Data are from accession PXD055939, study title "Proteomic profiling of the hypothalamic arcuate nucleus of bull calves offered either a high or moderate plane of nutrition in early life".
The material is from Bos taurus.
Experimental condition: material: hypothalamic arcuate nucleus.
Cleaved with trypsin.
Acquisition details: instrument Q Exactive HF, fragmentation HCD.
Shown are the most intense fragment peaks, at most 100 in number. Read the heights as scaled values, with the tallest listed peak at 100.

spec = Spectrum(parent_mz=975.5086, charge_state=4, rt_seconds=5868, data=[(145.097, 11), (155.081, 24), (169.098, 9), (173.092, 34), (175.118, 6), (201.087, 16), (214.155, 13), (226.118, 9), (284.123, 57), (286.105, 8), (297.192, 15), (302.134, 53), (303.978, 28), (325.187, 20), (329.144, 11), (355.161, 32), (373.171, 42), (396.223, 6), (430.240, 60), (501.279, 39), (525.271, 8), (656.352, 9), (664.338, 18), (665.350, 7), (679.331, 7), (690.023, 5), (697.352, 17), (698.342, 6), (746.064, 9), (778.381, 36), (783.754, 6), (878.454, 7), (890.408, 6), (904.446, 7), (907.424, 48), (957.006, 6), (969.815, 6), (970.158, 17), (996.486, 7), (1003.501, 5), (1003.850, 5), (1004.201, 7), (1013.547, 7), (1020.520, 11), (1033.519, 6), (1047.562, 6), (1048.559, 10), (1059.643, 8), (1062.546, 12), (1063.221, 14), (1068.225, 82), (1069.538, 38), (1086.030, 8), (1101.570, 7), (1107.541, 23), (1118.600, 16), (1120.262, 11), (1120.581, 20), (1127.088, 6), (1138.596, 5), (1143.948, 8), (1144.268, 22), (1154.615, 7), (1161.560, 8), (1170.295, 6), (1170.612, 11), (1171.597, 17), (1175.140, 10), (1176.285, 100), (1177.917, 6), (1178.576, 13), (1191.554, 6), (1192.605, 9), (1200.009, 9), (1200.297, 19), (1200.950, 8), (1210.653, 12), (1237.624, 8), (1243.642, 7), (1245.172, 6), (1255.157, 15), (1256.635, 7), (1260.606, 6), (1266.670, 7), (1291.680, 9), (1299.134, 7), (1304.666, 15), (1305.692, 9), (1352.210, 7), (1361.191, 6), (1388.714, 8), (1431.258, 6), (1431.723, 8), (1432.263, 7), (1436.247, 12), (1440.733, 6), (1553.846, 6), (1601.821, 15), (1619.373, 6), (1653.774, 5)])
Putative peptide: ATEAPAGVPPHPQDLEFTRLPNGLVIASLENYAPASR, 99%
Elemental formula: C174H272N48O54 | Calculated mass: 3898.0014 Da | Intensity explained: 60% | Backbone bonds with an ion: 18 of 36 | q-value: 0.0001 | Neutral mass: 3898.005 Da
Peak labels:
- 175.12: y1
- 430.24: y4
- 501.28: y5
- 664.34: y6
- 778.38: y7
- 907.42: y8
- 1020.52: y9
- 1107.54: y10
- 1178.58: y11
- 1291.68: y12
- 1436.25: y26^2
- 1601.82: y29^2
- 1068.23: y29^3
- 1120.26: y31^3
- 1143.95: y32^3
- 1176.29: y33^3
- 173.09: b2
- 302.13: b3
- 373.17: b4
- 697.35: b8
- 1255.16: b24^2
- 1304.67: b25^2
- 890.41: y8-17
- 1003.50: y9-17
- 1161.56: y11-17
- 155.08: b2-18
- 284.12: b3-18
- 355.16: b4-18
- 679.33: b8-18
- 1352.21: b26-18^2
- 1431.26: b28-18^2
- 1431.72: b28-17^2
- 145.10: a2
- 169.10: internal-AP
- 201.09: internal-EA
- 226.12: internal-PQ
- 325.19: internal-LPN